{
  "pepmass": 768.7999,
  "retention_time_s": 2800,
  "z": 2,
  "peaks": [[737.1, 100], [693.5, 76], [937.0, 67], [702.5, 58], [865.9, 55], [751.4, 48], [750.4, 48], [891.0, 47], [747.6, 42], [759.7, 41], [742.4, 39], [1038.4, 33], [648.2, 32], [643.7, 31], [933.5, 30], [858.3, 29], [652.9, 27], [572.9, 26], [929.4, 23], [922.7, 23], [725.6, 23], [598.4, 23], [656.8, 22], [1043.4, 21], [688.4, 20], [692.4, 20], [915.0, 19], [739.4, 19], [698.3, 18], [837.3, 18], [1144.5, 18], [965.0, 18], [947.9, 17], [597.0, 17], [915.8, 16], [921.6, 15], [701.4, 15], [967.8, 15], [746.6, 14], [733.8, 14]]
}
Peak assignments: 698.3 = b5 | 858.3 = b6 +C(cam) | 929.4 = b7 +A | 1043.4 = b8 +N | 1144.5 = b9 +T | 702.5 = b11^2 +C(cam)V | 759.7 = precursor-18^2
Proposed peptide: C(cam)FDKFC(cam)ANTC(cam)VD (prob. 0.99)
PTMs: carbamidomethylation on C1, carbamidomethylation on C6 and carbamidomethylation on C10; Theoretical neutral mass: 1535.5843 Da; Precursor mass error: +0.6 ppm; Matched intensity: 17%; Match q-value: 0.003; From protein: Four and a half LIM domains protein 1 (Fhl1, P97447); Taxon: Mus musculus; Cleavage: one end was not made by the enzyme; Residues the ladder does not order: C1-F5, C10-V11

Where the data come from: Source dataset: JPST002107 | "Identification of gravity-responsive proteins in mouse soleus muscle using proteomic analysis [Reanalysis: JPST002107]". The biological source of the sample is Mus musculus. The digest was prepared with trypsin. Acquisition: CID on LTQ Orbitrap Elite. The fragment scans are low resolution (about ±0.5 m/z).